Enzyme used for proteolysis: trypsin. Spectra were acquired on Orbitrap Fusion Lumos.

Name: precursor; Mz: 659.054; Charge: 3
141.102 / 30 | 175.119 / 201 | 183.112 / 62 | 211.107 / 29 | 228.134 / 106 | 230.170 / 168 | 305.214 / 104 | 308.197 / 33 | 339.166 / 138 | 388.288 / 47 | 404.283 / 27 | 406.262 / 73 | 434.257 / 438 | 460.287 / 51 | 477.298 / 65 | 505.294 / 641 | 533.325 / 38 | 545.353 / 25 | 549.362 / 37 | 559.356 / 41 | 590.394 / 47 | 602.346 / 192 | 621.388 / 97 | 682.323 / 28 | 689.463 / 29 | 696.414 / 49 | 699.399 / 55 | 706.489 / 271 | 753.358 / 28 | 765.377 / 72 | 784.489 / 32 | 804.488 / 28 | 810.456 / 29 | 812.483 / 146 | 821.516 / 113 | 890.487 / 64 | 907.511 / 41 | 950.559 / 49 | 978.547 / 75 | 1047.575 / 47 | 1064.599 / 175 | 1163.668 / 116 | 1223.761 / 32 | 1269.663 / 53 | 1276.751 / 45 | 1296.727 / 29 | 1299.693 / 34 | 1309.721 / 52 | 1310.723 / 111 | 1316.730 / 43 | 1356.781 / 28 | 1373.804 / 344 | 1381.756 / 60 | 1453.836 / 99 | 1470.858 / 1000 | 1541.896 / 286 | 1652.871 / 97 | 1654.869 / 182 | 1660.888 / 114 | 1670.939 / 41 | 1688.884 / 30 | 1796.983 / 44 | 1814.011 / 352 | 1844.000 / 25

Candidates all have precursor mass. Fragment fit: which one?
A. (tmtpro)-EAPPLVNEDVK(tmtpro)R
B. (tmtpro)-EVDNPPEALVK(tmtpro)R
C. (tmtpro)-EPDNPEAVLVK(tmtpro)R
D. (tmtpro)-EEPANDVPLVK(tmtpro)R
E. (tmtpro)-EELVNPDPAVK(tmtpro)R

A
Matched b and y ions per candidate: 16 for A, 6 for B, 5 for C, 5 for D and 5 for E.

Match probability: 99%
Peaks accounted for: 175.12 y1 | 305.21 tag ion | 308.20 PPL internal | 406.26 a1 | 434.26 b1 | 477.30 a2 | 505.29 b2 | 590.39 y2-NH3 | 602.35 b3 | 689.46 y3-NH3 | 699.40 b4 | 706.49 y3 | 784.49 a5 | 804.49 y4-NH3 | 812.48 b5 | 821.52 y4 | 950.56 y5 | 1047.58 y6-NH3 | 1064.60 y6 | 1163.67 y7 | 1269.66 b9 | 1276.75 y8 | 1356.78 y9-NH3 | 1373.80 y9 | 1453.84 y10-NH3 | 1470.86 y10 | 1541.90 y11